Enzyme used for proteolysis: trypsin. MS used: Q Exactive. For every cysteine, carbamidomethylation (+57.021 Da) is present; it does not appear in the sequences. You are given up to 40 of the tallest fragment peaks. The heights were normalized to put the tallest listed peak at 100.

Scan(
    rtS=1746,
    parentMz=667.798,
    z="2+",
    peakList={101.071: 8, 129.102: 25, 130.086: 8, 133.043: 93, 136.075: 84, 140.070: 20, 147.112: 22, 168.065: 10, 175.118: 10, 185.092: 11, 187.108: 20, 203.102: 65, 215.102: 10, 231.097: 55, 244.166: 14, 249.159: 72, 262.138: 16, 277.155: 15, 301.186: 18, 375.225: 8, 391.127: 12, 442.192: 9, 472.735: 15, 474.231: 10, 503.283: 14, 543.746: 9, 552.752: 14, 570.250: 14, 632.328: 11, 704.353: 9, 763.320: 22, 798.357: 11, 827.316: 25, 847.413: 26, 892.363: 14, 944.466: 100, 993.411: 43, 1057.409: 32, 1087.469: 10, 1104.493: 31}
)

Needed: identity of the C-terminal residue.
K, lysine.

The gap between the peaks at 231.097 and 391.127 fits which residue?
The gap equals 160.030 and corresponds to cysteine (C) with carbamidomethylation, which has a residue mass of 160.031.

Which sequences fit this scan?
TECPSQEQLDK (prob. 99%)

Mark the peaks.
147.112 [y1], 262.138 [y2], 375.225 [y3], 503.283 [y4], 632.328 [y5], 847.413 [y7], 944.466 [y8], 472.735 [y8^2+], 1104.493 [y9], 552.752 [y9^2+], 231.097 [b2], 391.127 [b3], 129.102 [y1-18], 130.086 [y1-17], 1087.469 [y9-17], 543.746 [y9-18^2+], 203.102 [a2], 185.092 [int. PS], 442.192 [int. PSQE], 570.250 [int. PSQEQ], 101.071 [imm Q], 133.043 [imm C(cam)]